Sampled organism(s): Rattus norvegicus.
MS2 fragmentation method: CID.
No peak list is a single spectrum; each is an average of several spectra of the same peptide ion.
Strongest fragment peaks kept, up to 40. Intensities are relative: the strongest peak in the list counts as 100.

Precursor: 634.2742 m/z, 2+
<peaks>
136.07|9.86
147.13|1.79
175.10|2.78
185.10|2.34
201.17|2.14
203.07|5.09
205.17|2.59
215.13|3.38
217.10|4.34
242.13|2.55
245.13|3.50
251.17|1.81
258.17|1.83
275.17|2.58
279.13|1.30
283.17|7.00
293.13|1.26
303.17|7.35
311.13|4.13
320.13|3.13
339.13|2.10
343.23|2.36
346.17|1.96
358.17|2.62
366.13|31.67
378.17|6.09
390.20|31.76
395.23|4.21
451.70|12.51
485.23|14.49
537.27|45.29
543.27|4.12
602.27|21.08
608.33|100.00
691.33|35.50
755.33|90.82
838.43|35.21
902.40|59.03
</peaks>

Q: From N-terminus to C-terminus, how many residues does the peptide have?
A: It has 11 residues.

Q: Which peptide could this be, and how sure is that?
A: SDYFM[+15.9949]AFSAGR
ID confidence: 99%
Other possibilities: none

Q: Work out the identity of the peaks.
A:
b2	203.07
y3	303.17
internal YF	311.13
y7-CH4SO++	346.17
b3	366.13
y7++	378.17
y4	390.20
y8++	451.70
y5	537.27
p-CH4SO++	602.27
y7-CH4SO	691.33
y7	755.33
y8	902.40